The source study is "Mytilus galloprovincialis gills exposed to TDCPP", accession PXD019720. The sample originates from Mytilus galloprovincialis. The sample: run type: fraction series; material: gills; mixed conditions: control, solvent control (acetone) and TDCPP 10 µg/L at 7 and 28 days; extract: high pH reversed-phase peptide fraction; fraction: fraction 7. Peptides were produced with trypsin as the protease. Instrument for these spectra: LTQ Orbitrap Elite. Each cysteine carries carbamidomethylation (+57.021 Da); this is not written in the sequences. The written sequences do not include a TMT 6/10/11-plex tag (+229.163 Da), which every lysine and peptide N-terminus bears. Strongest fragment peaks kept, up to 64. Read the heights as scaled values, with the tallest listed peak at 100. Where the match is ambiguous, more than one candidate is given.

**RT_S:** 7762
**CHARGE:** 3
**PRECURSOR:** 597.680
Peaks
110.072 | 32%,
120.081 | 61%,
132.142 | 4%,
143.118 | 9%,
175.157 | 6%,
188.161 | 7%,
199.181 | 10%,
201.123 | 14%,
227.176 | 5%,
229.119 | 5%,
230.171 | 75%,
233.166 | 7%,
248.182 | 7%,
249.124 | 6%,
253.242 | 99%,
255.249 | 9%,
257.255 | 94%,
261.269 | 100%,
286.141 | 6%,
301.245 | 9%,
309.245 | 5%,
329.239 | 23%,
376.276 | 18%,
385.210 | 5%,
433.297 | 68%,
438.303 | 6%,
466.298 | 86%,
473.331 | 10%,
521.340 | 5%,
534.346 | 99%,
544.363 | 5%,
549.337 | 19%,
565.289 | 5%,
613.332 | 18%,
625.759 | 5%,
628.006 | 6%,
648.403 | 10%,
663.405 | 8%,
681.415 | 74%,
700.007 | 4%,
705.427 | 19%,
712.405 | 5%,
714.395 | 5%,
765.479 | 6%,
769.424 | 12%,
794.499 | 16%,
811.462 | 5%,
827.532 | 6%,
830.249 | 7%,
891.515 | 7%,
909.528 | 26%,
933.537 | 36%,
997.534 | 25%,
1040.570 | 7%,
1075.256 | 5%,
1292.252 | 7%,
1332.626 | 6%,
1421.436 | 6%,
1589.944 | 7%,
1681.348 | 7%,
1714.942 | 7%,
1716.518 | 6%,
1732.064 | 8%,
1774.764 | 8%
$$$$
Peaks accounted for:
| m/z | ion |
|---|---|
| 376.28 | y(1) +K |
| 433.30 | y(2) +G |
| 534.35 | y(3) +T |
| 681.42 | y(4) +F |
| 794.50 | y(5) +I |
| 909.53 | y(6) +D |
| 329.24 | b(1) +V |
| 466.30 | b(2) +H |
| 613.33 | b(3) +M(+15.99) |
| 712.41 | b(4) +V |
| 769.42 | b(5) +G |
| 997.53 | b(7) +ID |
| 663.41 | y(4)-H2O |
| 891.52 | y(6)-H2O |
| 549.34 | b(3)-CH4SO |
| 648.40 | b(4)-CH4SO |
| 705.43 | b(5)-CH4SO |
| 933.54 | b(7)-CH4SO |
| 301.25 | a(1) |
| 438.30 | a(2) |
| 201.12 | internal-ID-CO |
| 229.12 | internal-ID |
| 249.12 | internal-FT |
| 286.14 | internal-GID |
| 385.21 | internal-VGID |
| 110.07 | imm H |
| 120.08 | imm F |
| 230.17 | tag ion |
Candidates:
#1 VHM(+15.99)VGIDIFTGK, 0.99
Formula: C76[13C]8H137N17[15N]2O21S
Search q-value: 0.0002
From protein: Translation initiation factor 5A (MGAL_10B070807, A0A8B6BUC5)
Species: Mytilus galloprovincialis
Order taken from the database: none